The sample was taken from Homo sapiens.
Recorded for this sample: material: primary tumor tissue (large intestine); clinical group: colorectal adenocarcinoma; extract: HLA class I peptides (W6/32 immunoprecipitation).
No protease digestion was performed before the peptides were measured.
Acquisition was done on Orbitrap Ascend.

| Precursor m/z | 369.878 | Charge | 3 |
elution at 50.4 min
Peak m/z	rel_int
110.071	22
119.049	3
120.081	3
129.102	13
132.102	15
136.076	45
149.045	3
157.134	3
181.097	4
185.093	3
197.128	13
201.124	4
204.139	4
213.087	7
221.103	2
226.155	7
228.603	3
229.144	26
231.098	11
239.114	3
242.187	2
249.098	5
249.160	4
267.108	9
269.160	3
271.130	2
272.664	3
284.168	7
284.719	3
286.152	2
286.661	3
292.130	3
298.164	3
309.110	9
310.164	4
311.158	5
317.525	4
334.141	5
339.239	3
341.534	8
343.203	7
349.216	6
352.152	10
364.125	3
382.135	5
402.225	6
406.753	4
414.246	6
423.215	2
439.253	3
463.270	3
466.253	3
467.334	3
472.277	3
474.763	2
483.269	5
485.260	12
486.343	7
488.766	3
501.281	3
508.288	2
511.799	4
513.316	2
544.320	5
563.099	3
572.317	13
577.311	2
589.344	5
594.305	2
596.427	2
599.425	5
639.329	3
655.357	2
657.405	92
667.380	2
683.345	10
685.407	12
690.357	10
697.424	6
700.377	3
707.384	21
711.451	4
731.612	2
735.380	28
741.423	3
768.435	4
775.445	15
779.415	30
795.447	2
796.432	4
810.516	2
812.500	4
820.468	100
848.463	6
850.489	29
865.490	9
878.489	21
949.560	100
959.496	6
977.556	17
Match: REKSAIYQL
Confidence: highly likely, 90%
Modifications: none; Calculated mass: 1106.6084 Da; Observed mass: 1106.612 Da; Stretches of unproven order: R1-E2
Peak assignments:
- y1 +L, 132.102
- b2 +RE, 286.152
- b3 +K, 414.246
- b4 +S, 501.281
- b5 +A, 572.317
- b5++, 286.661
- b6 +I, 685.407
- b6++, 343.203
- b7 +Y, 848.463
- b8++ +Q, 488.766
- b4-H2O, 483.269
- b8-NH3, 959.496
- a5, 544.320
- a6, 657.405
- a7, 820.468
- imm(Y), 136.076
Probable co-eluting peptide: HEDKIRVVL/3 at m/z 370.22, with b2 267.108, b3 382.135, y4 486.343, y5 599.425, b6 779.415, b7 878.489, b8 977.556